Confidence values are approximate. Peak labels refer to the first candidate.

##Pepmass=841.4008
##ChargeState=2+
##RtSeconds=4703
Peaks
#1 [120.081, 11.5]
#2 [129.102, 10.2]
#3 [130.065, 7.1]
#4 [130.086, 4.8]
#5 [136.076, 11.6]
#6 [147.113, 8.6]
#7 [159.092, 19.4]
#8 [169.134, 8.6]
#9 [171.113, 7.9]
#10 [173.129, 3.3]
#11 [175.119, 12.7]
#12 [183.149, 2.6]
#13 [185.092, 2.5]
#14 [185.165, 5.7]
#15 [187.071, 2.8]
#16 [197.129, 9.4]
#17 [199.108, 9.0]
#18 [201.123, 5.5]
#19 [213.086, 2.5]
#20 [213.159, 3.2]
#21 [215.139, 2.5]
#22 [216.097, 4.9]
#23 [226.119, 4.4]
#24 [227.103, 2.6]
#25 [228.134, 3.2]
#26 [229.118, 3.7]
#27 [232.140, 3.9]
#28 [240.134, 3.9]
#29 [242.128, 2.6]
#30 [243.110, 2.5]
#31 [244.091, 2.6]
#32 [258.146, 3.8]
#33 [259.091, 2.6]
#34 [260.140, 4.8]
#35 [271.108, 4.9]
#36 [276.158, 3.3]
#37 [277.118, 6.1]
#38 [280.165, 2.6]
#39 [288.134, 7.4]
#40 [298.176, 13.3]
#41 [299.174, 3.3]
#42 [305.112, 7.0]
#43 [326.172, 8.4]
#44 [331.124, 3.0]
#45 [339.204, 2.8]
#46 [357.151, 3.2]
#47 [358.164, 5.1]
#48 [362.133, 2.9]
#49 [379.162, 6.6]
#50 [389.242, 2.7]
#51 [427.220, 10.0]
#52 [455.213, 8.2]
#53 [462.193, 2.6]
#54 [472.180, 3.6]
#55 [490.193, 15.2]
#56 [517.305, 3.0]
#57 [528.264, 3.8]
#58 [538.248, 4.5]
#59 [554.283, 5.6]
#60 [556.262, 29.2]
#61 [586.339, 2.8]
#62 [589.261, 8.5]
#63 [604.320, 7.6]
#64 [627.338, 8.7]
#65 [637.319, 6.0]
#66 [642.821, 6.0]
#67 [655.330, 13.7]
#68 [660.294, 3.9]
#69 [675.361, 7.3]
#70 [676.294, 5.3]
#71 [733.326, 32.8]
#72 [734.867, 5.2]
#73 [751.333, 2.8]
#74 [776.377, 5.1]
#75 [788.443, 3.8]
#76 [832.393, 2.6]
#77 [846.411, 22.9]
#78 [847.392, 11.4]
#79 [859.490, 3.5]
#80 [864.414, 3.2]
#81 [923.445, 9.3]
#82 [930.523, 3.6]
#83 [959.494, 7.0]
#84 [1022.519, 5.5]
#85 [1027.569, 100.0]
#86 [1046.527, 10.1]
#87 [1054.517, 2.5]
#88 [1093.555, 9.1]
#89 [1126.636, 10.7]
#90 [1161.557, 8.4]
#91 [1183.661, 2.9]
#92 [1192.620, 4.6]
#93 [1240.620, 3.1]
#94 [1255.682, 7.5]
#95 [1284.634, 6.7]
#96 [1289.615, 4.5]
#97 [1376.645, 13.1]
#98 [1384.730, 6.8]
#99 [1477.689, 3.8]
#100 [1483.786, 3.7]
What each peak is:
ion	m/z
y1 +K	147.11
y2 +E	276.16
y4 +LQ	517.31
y7 +GSD	776.38
y8 +F	923.45
y9 +V	1022.52
y10 +A	1093.56
y11 +V	1192.62
b2 +(+26)-YD	305.11
b3 +G	362.13
b4 +Q	490.19
b5 +V	589.26
b6 +A	660.29
y1-H2O	129.10
y1-NH3	130.09
y2-H2O	258.15
b4-H2O	472.18
a2	277.12
parent-H2O²⁺	832.39
immonium F	120.08
immonium Y	136.08
Suggested sequence: (+26)-YDGQVAVFGSDLQEK
Confidence: 90%
Alternatives: none close
Mods: an acetaldehyde adduct on the N-terminus
Monoisotopic mass: 1680.7995 Da
Error: -7.4 ppm
Matched intensity: 19%
Bonds covered: 10 of 14
Protein match: Ubiquitin-like modifier-activating enzyme 1 (UBA1, P22314)
Protein's organism: Homo sapiens
Measured neutral mass: 1680.787 Da
Order not fixed by the main ion series: Y1-D2, G9-D11, L12-Q13

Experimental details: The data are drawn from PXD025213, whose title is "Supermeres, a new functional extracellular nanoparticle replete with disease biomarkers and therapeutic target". Species: Homo sapiens. Extracellular nanoparticles (small extracellular vesicles, non-vesicular fractions, exomeres and supermeres) were isolated from DiFi colorectal cancer cells by sequential ultracentrifugation and iodixanol gradients. Their proteomes were compared by LC-MS/MS to define the protein content of supermeres. The protease used was trypsin. The instrument was Q Exactive Plus, and the fragmentation method was HCD.